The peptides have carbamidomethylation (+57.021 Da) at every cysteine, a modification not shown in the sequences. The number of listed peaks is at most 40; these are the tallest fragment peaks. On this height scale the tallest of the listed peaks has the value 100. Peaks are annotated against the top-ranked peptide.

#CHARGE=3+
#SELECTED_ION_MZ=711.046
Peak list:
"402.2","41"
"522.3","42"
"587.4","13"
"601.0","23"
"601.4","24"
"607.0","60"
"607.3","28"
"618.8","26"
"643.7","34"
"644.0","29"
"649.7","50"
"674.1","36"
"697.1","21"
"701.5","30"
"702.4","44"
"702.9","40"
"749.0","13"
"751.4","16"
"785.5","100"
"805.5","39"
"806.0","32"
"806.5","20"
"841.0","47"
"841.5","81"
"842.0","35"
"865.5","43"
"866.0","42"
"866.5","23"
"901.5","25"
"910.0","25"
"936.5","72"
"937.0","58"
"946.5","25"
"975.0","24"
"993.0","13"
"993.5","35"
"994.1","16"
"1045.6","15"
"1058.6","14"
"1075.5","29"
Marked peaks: y4+ = 402.2, b5+ = 522.3, y18+++ = 607.0, b12++ = 618.8, y19+++ = 649.7, y7+ = 701.5, b15++ = 751.4, y16++ = 805.5, y17++ = 841.0, b17++ = 865.5, b19++ = 936.5, b20++ = 993.0, b9+ = 993.5
Likeliest peptide: IAEHADLSRTAAGHALDAALK [0.90]
Modified residues: none; Theoretical neutral mass: 2130.1182 Da; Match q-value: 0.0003; Protein's organism: Acidithiobacillus caldus; Observed mass: 2130.116 Da

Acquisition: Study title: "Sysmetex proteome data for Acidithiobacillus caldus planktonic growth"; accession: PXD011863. The sample comes from Acidithiobacillus caldus. The protein sample was treated with trypsin for digestion. Instrument = LTQ Orbitrap Elite. Fragments were measured at unit resolution, so match them within 0.5 m/z.